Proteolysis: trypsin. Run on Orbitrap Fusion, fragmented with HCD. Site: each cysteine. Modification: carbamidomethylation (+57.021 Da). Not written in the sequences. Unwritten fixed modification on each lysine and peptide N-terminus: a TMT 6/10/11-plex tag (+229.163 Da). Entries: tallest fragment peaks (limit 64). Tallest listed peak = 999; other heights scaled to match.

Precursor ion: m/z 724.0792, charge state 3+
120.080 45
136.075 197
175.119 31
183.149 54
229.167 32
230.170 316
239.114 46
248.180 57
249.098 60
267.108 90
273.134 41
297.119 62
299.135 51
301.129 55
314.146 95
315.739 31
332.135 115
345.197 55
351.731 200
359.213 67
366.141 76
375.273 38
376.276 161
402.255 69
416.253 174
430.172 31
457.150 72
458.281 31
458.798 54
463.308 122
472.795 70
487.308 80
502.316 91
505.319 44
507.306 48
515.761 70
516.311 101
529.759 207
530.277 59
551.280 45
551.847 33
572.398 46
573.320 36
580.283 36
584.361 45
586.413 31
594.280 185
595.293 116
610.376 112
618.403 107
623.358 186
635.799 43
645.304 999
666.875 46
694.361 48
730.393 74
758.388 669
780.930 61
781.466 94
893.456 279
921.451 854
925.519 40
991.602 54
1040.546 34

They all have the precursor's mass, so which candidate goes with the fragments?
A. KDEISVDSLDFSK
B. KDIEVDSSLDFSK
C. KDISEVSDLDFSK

KDEISVDSLDFSK, choice A. The b and y ions that match come to 12 for A, 9 for B and 8 for C.

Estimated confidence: 99%
Peak annotations: {"120.08": "F immonium", "230.17": "cleaved tag", "351.73": "b2 2+", "376.28": "y1", "416.25": "b3 2+", "463.31": "y2", "472.80": "b4 2+", "507.31": "b5-H2O 2+", "516.31": "b5 2+", "610.38": "y3", "623.36": "b7 2+", "666.88": "b8 2+", "780.93": "b10 2+", "925.52": "y6", "1040.55": "y7"}